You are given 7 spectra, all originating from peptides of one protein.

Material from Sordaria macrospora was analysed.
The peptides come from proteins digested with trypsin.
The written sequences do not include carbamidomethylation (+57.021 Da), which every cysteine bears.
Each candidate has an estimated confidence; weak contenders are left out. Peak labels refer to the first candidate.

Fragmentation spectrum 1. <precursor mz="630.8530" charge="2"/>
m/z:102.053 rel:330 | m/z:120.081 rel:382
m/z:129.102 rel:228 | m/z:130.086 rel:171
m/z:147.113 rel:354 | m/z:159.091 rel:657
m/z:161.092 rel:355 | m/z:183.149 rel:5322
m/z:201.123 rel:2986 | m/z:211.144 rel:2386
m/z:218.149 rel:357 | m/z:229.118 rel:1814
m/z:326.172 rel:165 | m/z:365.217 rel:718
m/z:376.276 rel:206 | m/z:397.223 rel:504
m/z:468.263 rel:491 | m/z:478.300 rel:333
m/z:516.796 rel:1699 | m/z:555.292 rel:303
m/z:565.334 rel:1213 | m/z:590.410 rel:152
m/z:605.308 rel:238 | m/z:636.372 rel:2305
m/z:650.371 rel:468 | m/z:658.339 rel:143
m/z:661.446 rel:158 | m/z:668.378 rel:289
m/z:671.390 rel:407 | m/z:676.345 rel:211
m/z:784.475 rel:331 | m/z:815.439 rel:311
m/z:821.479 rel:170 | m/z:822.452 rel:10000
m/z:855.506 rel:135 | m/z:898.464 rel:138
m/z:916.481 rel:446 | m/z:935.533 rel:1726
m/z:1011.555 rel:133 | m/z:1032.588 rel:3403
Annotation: 147.113 -> y1, 218.149 -> y2, 365.217 -> y3, 478.300 -> y4, 565.334 -> y5, 636.372 -> y6, 822.452 -> y7, 935.533 -> y8, 1032.588 -> y9, 516.796 -> y9 2+, 229.118 -> b2, 326.172 -> b3, 129.102 -> y1-H2O, 130.086 -> y1-NH3, 201.123 -> a2, 183.149 -> internal PI-CO, 211.144 -> internal PI, 397.223 -> internal PIW, 468.263 -> internal PIWA, 555.292 -> internal PIWAS, 668.378 -> internal PIWASL, 120.081 -> imm. F, 159.091 -> imm. W
Ranking:
#1 VEPIWASLFAK: 99%

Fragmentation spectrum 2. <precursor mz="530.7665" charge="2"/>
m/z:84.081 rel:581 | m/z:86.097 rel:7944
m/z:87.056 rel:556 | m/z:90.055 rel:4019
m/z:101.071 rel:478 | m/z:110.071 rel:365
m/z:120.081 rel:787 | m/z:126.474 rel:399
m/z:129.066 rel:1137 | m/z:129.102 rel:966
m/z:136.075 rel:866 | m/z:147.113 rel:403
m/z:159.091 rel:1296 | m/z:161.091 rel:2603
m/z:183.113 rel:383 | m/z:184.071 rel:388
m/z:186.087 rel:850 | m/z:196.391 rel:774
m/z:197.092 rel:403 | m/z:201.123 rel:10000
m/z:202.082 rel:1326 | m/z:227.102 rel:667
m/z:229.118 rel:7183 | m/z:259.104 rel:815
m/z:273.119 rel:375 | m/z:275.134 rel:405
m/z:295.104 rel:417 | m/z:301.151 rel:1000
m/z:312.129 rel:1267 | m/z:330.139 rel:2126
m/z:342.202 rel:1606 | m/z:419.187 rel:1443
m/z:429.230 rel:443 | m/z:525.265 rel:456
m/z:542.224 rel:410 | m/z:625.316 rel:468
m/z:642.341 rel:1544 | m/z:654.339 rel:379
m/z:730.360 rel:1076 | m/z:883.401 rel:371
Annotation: 90.055 -> y1, 161.091 -> y2, 275.134 -> y4, 419.187 -> y6, 229.118 -> b2, 342.202 -> b3, 429.230 -> b4, 642.341 -> b6, 525.265 -> b5-H2O, 625.316 -> b6-NH3, 883.401 -> b10-NH3, 201.123 -> a2, 101.071 -> internal GA-CO, 129.066 -> internal GA, 184.071 -> internal SN-H2O, 186.087 -> internal GGA, 202.082 -> internal SN, 259.104 -> internal GSGG, 273.119 -> internal SGGA, 301.151 -> internal SNV, 86.097 -> imm. L/I, 87.056 -> imm. N
Ranking:
#1 DLLSNVGSGGAA: 99%

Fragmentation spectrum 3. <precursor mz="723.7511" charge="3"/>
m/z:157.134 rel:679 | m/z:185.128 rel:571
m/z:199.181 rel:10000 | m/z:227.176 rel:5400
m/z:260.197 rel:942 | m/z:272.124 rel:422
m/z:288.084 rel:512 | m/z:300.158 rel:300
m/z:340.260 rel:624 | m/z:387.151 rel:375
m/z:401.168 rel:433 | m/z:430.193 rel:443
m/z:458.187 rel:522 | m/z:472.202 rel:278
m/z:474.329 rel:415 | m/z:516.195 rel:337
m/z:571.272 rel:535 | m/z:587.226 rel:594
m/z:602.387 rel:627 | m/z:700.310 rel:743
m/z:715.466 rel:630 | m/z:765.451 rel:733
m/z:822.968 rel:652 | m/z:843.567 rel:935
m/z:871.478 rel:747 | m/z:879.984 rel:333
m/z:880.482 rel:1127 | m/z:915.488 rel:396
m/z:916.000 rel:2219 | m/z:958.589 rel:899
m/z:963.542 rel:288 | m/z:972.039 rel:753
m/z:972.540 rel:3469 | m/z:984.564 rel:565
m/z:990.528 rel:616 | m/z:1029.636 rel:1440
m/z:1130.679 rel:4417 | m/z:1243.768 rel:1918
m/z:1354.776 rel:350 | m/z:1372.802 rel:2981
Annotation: 260.197 -> y2, 474.329 -> y4, 602.387 -> y5, 715.466 -> y6, 843.567 -> y7, 958.589 -> y8, 1029.636 -> y9, 1130.679 -> y10, 1243.768 -> y11, 1372.802 -> y12, 879.984 -> y16 2+, 915.488 -> y17 2+, 972.039 -> y18 2+, 227.176 -> b2, 340.260 -> b3, 199.181 -> a2, 157.134 -> internal LA-CO, 185.128 -> internal LA, 272.124 -> internal DGV, 288.084 -> internal DDG, 300.158 -> internal LAD, 387.151 -> internal DDGV, 401.168 -> internal DGVE
Ranking:
#1 LILADDGVEITADKIQTLIK: 99%

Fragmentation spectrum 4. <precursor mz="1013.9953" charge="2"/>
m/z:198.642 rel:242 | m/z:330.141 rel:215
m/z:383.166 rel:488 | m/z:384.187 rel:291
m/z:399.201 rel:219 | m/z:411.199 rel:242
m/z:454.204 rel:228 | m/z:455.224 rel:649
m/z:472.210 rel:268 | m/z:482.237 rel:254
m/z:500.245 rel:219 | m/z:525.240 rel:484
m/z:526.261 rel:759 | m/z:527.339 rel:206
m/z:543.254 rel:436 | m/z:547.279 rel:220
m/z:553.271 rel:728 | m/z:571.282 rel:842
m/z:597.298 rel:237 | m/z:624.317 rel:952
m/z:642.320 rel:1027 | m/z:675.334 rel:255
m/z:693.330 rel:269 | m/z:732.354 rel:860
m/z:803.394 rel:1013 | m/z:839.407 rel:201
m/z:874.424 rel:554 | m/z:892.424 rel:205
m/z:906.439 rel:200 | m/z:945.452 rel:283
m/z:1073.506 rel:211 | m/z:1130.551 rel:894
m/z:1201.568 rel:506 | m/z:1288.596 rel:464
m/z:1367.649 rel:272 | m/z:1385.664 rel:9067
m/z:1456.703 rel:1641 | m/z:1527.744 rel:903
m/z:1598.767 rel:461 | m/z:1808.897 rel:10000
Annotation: 547.279 -> y5, 675.334 -> y7, 732.354 -> y8, 803.394 -> y9, 874.424 -> y10, 945.452 -> y11, 1073.506 -> y13, 1130.551 -> y14, 1201.568 -> y15, 1288.596 -> y16, 1385.664 -> y17, 693.330 -> y17 2+, 1456.703 -> y18, 1527.744 -> y19, 1598.767 -> y20, 892.424 -> y23 2+, 500.245 -> b7, 571.282 -> b8, 642.320 -> b9, 1367.649 -> y17-H2O, 411.199 -> b6-H2O, 482.237 -> b7-H2O, 553.271 -> b8-H2O, 624.317 -> b9-H2O
Ranking:
#1 VGSGGAAAAPSAGGAAAAGGAAAEEK: 99%

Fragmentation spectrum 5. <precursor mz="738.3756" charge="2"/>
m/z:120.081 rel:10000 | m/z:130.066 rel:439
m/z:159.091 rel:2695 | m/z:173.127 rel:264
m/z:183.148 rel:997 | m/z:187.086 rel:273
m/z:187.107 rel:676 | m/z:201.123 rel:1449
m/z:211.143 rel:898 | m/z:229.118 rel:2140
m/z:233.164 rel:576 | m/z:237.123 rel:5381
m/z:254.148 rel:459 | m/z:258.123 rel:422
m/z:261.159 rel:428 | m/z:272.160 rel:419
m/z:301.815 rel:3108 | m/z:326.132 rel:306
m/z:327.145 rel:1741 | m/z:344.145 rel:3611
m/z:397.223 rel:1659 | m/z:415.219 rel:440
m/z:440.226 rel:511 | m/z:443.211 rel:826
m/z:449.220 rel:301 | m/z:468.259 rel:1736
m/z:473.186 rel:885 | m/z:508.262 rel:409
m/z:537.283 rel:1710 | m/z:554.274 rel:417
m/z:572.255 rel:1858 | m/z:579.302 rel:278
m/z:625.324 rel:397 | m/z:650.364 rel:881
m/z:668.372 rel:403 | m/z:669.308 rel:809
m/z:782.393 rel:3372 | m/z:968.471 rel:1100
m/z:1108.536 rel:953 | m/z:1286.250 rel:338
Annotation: 237.123 -> y2, 229.118 -> b2, 344.145 -> b3, 443.211 -> b4, 572.255 -> b5, 669.308 -> b6, 782.393 -> b7, 968.471 -> b8, 326.132 -> b3-H2O, 1108.536 -> b10-H2O, 201.123 -> a2, 415.219 -> a4, 183.148 -> internal PI-CO, 211.143 -> internal PI, 233.164 -> internal LF-CO, 254.148 -> internal ASL-H2O, 258.123 -> internal WA, 261.159 -> internal LF, 272.160 -> internal ASL, 397.223 -> internal PIW, 468.259 -> internal PIWA, 473.186 -> internal EDVE, 668.372 -> internal PIWASL, 120.081 -> imm. F, 159.091 -> imm. W
Ranking:
#1 VEDVEPIWASLFA: 99%

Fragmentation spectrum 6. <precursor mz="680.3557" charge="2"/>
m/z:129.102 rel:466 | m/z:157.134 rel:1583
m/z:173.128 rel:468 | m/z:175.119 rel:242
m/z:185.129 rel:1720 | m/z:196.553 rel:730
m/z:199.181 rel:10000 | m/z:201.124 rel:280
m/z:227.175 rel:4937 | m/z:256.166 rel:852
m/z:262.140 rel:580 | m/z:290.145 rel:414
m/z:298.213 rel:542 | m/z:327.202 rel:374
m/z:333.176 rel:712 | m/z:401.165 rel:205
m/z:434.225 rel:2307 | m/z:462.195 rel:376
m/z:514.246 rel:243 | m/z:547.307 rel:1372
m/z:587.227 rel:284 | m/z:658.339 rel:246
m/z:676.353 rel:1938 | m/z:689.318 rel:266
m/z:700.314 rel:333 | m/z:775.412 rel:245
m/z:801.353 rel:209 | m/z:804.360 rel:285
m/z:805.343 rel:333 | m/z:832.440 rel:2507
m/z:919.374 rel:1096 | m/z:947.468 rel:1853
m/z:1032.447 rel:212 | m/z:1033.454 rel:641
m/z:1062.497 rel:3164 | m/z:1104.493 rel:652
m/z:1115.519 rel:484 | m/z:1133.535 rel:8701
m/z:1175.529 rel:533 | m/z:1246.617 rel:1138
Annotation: 262.140 -> y2, 333.176 -> y3, 434.225 -> y4, 547.307 -> y5, 676.353 -> y6, 775.412 -> y7, 832.440 -> y8, 947.468 -> y9, 1062.497 -> y10, 1133.535 -> y11, 1246.617 -> y12, 227.175 -> b2, 298.213 -> b3, 129.102 -> y1-H2O, 658.339 -> y6-H2O, 1115.519 -> y11-H2O, 199.181 -> a2, 157.134 -> internal LA-CO, 185.129 -> internal LA, 401.165 -> internal DGVE
Ranking:
#1 ILADDGVEITADK: 99%

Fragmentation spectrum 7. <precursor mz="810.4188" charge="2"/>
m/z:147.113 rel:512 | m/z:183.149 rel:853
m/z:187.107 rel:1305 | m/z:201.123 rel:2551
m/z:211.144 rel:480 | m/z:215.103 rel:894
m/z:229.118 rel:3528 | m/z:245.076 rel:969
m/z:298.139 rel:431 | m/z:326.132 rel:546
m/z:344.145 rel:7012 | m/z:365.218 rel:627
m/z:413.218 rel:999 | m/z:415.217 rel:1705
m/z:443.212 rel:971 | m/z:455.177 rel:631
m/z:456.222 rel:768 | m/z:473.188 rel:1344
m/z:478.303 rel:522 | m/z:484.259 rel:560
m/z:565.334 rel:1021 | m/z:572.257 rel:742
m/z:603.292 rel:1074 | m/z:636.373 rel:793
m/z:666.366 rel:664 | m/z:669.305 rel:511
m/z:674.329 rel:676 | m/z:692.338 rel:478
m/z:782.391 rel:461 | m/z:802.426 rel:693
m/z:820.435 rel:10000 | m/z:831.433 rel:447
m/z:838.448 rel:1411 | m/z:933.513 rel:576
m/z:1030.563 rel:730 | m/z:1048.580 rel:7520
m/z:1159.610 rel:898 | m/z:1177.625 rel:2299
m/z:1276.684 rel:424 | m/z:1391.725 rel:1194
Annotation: 147.113 -> y1, 365.218 -> y3, 478.303 -> y4, 565.334 -> y5, 636.373 -> y6, 838.448 -> y7, 1048.580 -> y9, 1177.625 -> y10, 1276.684 -> y11, 1391.725 -> y12, 229.118 -> b2, 344.145 -> b3, 443.212 -> b4, 572.257 -> b5, 669.305 -> b6, 782.391 -> b7, 820.435 -> y7-H2O, 933.513 -> y8-H2O, 1030.563 -> y9-H2O, 1159.610 -> y10-H2O, 326.132 -> b3-H2O, 201.123 -> a2, 415.217 -> a4, 183.149 -> internal PI-CO, 187.107 -> internal DV-CO, 211.144 -> internal PI, 215.103 -> internal DV, 245.076 -> internal ED, 413.218 -> internal PIW(ox), 473.188 -> internal EDVE
Ranking:
#1 VEDVEPIW(ox)ASLFAK: 90%

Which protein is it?
Large ribosomal subunit protein P1 (SMACR_05520, A0A8S8ZTY9).

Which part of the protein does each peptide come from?
LILADDGVEITADKIQTLIK (13-32), ILADDGVEITADK (14-26), VEDVEPIWASLFA (36-48), VEDVEPIWASLFAK (36-49), VEPIWASLFAK (39-49), DLLSNVGSGGAA (58-69), VGSGGAAAAPSAGGAAAAGGAAAEEK (63-88).

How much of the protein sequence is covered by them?
That is 65 of 109 residues, so 60%.